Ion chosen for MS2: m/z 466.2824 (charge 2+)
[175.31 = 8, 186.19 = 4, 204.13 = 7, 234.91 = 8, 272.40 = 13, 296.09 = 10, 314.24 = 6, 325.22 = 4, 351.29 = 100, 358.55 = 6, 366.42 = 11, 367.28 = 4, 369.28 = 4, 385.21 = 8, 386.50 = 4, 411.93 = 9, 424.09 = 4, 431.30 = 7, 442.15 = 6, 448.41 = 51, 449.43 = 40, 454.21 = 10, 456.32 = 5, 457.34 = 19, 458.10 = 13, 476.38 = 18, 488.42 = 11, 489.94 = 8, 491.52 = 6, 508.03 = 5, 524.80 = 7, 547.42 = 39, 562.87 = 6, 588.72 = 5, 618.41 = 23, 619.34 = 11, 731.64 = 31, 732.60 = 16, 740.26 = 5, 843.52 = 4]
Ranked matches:
1) ISLAASTIR | 0.99
Modifications: none
Theoretical neutral mass: 930.5498 Da
Precursor mass error: +0.4 ppm
Matched intensity: 37%
Cleavages seen: 5 of 8
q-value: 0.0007
Neutral mass: 930.550 Da
Stretches of unproven order: I1-S2, S6-I8
Annotation: y1 175.31, b3-H2O 296.09, b3 314.24, y7++ 366.42, b4 385.21, b5 456.32, precursor-H2O++ 457.34, y4 476.38, y5 547.42, y6 618.41, y6 M+1 619.34, y7 731.64, y7 M+1 732.60

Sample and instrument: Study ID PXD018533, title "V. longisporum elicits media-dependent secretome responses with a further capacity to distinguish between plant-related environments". Biological source: Verticillium longisporum. Sample conditions: strain: Vl43; material: culture supernatant (exoproteome); medium: simulated xylem medium; time: 4 days in test medium after 4 days pre-culture. enzyme=trypsin. Acquired on LTQ Orbitrap Velos with CID. The fragment scans are low resolution (about ±0.5 m/z).